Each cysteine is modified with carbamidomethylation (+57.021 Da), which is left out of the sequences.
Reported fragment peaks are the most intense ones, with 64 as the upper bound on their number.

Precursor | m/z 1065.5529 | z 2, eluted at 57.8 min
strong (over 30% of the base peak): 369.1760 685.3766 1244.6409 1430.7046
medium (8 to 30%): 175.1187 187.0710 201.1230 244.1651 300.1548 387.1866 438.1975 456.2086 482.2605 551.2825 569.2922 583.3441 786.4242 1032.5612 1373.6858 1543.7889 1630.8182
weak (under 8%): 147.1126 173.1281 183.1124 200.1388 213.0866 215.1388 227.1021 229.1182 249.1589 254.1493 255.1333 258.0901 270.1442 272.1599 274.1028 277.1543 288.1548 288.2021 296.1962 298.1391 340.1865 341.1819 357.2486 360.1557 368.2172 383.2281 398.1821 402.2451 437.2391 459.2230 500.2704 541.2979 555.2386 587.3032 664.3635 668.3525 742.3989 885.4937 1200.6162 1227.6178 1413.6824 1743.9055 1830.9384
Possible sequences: {"DAISLSIGEPDFVTPWNIR": "probable"}
Modifications: none | Molecular formula: C97H148N24O30 | Calculated mass: 2129.0793 Da | Matched intensity: 78% | From protein: Aminotransferase (Cthe_0363, A3DCC2) | Observed mass: 2129.091 Da
Explained peaks:
* 175.1187 = y(1)+
* 288.2021 = y(2)+
* 402.2451 = y(3)+
* 685.3766 = y(5)+
* 786.4242 = y(6)+
* 885.4937 = y(7)+
* 1032.5612 = y(8)+
* 1244.6409 = y(10)+
* 1373.6858 = y(11)+
* 1430.7046 = y(12)+
* 1543.7889 = y(13)+
* 1630.8182 = y(14)+
* 1743.9055 = y(15)+
* 1830.9384 = y(16)+
* 187.0710 = b(2)+
* 300.1548 = b(3)+
* 387.1866 = b(4)+
* 500.2704 = b(5)+
* 587.3032 = b(6)+
* 668.3525 = y(5)-NH3+
* 1227.6178 = y(10)-NH3+
* 1413.6824 = y(12)-NH3+
* 369.1760 = b(4)-H2O+
* 482.2605 = b(5)-H2O+
* 569.2922 = b(6)-H2O+
* 272.1599 = a(3)+
* 173.1281 = IS-CO internal
* 183.1124 = IS-H2O internal
* 201.1230 = IS internal
* 213.0866 = PD internal
* 227.1021 = EP internal
* 270.1442 = SLS-H2O internal
* 288.1548 = SLS internal
* 360.1557 = PDF internal
* 398.1821 = PWN internal
* 459.2230 = PDFV internal

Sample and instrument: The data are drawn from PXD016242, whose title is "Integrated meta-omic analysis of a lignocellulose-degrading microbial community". Sample details: organism: SEM1b microbial consortium (Ruminiclostridium thermocellum, Coprothermobacter proteolyticus, Methanothermobacter thermautotrophicus and others); material: cells from culture; medium: spruce cellulose medium; time: 18 h. The proteins underwent trypsin digestion. MS/MS on Q Exactive, fragmentation by HCD.